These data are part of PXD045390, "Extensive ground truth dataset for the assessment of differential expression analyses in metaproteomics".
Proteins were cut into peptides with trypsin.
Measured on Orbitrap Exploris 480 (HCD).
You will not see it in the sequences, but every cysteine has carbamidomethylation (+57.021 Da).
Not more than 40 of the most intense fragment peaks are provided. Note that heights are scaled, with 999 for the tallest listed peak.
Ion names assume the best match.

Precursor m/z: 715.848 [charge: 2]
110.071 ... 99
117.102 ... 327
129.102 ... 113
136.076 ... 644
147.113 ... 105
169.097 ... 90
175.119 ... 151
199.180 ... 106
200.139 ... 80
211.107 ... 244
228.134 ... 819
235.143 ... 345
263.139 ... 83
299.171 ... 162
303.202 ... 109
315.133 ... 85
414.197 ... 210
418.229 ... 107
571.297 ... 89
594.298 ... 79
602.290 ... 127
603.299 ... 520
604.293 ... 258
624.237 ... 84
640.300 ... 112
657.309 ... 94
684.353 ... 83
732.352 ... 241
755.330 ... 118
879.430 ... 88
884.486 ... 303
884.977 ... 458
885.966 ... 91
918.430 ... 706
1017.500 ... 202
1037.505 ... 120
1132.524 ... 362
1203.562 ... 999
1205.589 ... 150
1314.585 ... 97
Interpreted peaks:
| m/z | ion |
|---|---|
| 147.113 | y_1 +K |
| 303.202 | y_3 +GV |
| 418.229 | y_4 +D |
| 604.293 | y_6 +AD |
| 732.352 | y_7 +Q |
| 918.430 | y_8 +W |
| 1017.500 | y_9 +V |
| 1132.524 | y_10 +D |
| 1203.562 | y_11 +A |
| 602.290 | y_11++ |
| 228.134 | b_2 +VQ |
| 299.171 | b_3 +A |
| 414.197 | b_4 +D |
| 129.102 | y_1-H2O |
| 1314.585 | y_12-NH3 |
| 657.309 | y_12-H2O++ |
| 211.107 | b_2-NH3 |
| 200.139 | a_2 |
Sequence: VQADVWQADDGVK
Posterior probability: 99%
Mods: none
Calculated monoisotopic mass: 1429.6838 Da
Share of listed intensity explained: 54%
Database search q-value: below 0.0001